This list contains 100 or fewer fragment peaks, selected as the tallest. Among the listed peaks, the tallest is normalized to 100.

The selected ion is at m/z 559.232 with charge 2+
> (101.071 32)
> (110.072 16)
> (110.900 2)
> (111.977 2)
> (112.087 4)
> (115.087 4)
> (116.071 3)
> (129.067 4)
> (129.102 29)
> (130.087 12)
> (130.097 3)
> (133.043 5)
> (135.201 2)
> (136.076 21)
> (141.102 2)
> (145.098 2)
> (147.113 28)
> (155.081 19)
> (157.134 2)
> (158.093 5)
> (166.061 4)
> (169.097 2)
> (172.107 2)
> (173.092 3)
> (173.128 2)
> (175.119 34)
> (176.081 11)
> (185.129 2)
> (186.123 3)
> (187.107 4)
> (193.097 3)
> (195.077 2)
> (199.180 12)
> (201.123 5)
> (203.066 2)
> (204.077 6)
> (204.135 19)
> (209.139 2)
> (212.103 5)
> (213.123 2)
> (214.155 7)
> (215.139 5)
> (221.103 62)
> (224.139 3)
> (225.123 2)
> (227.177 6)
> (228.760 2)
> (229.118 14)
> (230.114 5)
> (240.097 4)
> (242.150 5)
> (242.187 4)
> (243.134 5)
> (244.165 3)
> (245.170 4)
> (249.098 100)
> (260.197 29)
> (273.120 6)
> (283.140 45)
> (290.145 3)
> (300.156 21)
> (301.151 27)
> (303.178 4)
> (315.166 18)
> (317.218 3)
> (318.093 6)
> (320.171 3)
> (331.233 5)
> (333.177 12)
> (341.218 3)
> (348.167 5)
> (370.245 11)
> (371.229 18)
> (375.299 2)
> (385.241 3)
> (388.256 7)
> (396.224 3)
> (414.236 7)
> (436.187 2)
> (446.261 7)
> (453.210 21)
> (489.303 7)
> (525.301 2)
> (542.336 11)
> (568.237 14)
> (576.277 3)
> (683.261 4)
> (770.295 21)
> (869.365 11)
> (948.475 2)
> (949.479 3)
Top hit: (-17.03)-QHVSDDYDR
Reliability: almost certain, 99%
Not ruled out: -
Theoretical neutral mass: 1116.4472 Da
Explained intensity: 41%
Cleavages seen: 7 of 8
Labelled peaks:
249.098: b2
221.103: a2
175.119: y1
101.071: Q immonium
770.295: y6
453.210: y3
136.076: Y immonium
110.072: H immonium
568.237: y4
869.365: y7
318.093: internal SDD
273.120: y2-NH3
158.093: y1-NH3
348.167: b3
683.261: y5
112.087: R-NH3 immonium
320.171: a3
290.145: y2
436.187: y3-NH3

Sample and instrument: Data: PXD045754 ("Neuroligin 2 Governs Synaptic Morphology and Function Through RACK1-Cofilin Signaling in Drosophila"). The sample was obtained from Drosophila melanogaster. The sample was digested using trypsin. Instrument: Q Exactive (fragmentation by HCD).